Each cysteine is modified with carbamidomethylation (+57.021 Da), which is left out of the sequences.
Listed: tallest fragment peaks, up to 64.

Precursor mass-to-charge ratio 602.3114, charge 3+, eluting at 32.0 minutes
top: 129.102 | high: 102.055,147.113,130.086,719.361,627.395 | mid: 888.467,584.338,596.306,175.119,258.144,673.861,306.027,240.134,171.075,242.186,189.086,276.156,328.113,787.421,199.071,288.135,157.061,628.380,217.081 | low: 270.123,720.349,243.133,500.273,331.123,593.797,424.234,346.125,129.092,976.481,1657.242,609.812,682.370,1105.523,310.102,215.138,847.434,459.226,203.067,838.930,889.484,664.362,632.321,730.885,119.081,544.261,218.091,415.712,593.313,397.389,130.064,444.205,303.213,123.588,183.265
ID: ESELKLEEKSDQLEK [very high]
PTMs: none
Share of listed intensity explained: 64%
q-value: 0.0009
Source protein: Huntingtin-interacting protein 1-related protein (HIP1R, O75146)
Residues whose order the peaks leave open: E1-S2, D11-L13
Peaks accounted for: 102.055: a1; 129.102: y1-H2O; 130.086: y1-NH3; 147.113: y1; 189.086: a2; 199.071: b2-H2O; 203.067: internal SD; 215.138: internal EL-CO; 217.081: b2; 242.186: internal LK; 243.133: internal EL; 258.144: y2-H2O; 276.156: y2; 328.113: b3-H2O; 331.123: internal SDQ; 346.125: b3; 415.712: y7-NH3^2; 424.234: y7^2; 444.205: internal SDQL; 500.273: y4-NH3; 544.261: y9-H2O^2; 596.306: precursor-H2O^3; 609.812: y10^2; 632.321: y5; 673.861: y11^2; 682.370: b6-H2O; 719.361: y6; 976.481: y8; 1105.523: y9

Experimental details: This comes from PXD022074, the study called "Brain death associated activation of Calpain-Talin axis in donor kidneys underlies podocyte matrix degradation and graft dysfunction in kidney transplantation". The origin of the sample is Homo sapiens. Recorded for this sample: run type: fraction series; material: kidney cortex biopsy, pooled; fraction: gel slice 06. The digesting enzyme was trypsin. Which instrument? Q Exactive HF.